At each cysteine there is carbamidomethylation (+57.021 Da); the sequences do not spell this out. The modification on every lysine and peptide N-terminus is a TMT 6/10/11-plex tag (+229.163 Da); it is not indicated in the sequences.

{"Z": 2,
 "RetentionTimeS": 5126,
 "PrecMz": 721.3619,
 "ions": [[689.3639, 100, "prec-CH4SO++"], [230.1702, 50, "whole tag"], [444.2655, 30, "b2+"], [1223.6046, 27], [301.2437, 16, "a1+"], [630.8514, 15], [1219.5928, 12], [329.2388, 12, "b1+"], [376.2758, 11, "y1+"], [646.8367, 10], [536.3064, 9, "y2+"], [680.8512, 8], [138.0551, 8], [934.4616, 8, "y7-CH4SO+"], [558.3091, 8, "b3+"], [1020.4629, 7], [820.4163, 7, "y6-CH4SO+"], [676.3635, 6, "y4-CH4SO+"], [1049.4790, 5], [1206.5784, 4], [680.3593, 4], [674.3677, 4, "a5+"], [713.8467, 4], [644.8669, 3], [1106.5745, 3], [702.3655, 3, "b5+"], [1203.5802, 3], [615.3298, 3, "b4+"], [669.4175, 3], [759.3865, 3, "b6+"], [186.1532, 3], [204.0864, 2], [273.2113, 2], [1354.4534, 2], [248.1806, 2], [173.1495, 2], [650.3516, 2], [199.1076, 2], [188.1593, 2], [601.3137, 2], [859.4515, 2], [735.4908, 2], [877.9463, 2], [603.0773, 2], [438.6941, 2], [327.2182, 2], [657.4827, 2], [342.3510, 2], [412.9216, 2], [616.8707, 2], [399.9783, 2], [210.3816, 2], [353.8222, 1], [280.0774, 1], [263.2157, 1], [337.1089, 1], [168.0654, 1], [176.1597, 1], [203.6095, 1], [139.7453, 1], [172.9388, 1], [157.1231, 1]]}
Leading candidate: VDNGSGM(ox)CK
Confidence in the match: 99%
Alternative assignments: none found
Modifications: oxidation on M7 | Calculated monoisotopic mass: 1440.7107 Da | Matched intensity: 61% | Bond coverage: 8 of 8 | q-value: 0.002 | Measured neutral mass: 1440.709 Da

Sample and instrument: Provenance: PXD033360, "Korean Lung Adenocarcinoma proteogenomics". The sample originates from Homo sapiens. Conditions of this sample: material: lung tissue; clinical group: never-smoker lung adenocarcinoma without EGFR or ALK alteration; extract: tryptic peptides, high-pH reversed-phase fraction, global proteome; fraction: 10. Digestion of the proteins employed trypsin. Acquired on Q Exactive with HCD.